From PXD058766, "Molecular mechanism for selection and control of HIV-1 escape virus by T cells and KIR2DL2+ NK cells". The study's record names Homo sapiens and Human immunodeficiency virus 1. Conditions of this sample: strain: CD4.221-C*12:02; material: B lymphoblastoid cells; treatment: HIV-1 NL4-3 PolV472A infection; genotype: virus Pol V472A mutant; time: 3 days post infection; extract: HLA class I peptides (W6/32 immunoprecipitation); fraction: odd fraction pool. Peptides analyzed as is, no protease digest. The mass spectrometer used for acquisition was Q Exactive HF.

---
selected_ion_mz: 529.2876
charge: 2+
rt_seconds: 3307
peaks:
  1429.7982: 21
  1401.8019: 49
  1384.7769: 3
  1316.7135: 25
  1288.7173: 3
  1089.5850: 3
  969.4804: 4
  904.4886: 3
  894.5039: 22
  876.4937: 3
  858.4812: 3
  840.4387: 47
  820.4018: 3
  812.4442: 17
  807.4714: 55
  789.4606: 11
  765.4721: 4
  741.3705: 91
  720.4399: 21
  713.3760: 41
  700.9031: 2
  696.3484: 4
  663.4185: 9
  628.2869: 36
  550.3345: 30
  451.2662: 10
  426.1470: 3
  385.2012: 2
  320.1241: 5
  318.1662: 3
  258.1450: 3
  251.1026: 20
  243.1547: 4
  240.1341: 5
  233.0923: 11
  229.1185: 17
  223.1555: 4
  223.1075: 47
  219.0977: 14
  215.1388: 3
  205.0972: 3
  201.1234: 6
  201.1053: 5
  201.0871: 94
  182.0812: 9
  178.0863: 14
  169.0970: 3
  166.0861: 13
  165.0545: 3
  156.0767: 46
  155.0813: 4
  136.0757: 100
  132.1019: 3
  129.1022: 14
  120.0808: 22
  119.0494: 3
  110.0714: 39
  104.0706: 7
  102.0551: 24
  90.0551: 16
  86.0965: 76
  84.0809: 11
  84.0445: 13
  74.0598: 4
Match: YSSGLVRLY
Estimated confidence: very high, 99%
Modified residues: none | Molecular formula: C49H76N12O14 | Calculated mass: 1056.5604 Da | Mass error: +0.2 ppm | Intensity explained: 37% | Cleavages seen: 7 of 8 | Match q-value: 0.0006 | Taxon: Homo sapiens | Measured neutral mass: 1056.561 Da | Stretches of unproven order: R7-L8
Fragment assignments:
86.10,L/I immonium
136.08,Y immonium
182.08,y1
223.11,a2
233.09,b2-H2O
240.13,int. SGL-H2O
251.10,b2
258.15,int. SGL
320.12,b3-H2O
451.27,y3
550.33,y4
663.42,y5
720.44,y6
789.46,y7-H2O
807.47,y7
858.48,b8-H2O
876.49,b8
894.50,y8